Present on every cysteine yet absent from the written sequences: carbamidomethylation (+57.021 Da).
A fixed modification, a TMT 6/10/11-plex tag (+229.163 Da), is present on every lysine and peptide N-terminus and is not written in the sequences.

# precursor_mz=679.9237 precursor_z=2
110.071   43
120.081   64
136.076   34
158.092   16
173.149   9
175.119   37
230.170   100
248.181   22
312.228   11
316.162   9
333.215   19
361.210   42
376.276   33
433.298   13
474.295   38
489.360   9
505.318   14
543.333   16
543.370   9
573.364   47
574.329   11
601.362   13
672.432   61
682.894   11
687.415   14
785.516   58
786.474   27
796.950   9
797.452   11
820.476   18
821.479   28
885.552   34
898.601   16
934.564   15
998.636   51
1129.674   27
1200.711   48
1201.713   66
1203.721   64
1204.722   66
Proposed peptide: MLVVLLQGTR, near certain, 99%
Elemental formula: C58[13C]4H112N15[15N]O15S | Monoisotopic mass: 1357.8318 Da | Mass error: +0.7 ppm | Intensity explained: 46% | Bond coverage: 7 of 9 | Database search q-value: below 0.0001 | Precursor neutral mass: 1357.833 Da | Order not shown by the fragments: Q7-T9
Annotated peaks:
175.12,y1
574.33,y5
687.42,y6
885.55,y8
998.64,y9
361.21,b1
474.30,b2
573.36,b3
672.43,b4
785.52,b5
898.60,b6
158.09,y1-17
316.16,y3-17
333.22,a1
312.23,internal LVV
230.17,whole tag

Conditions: The biological material was derived from Mus musculus. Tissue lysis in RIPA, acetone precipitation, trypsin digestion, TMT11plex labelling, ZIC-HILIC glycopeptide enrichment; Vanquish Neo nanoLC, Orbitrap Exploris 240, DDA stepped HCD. Conditions of this sample: strain: C57BL/6N; sex: male and female mixed in TMT set. Protein cleavage by trypsin. How were the spectra acquired? On Orbitrap Exploris 240, using HCD.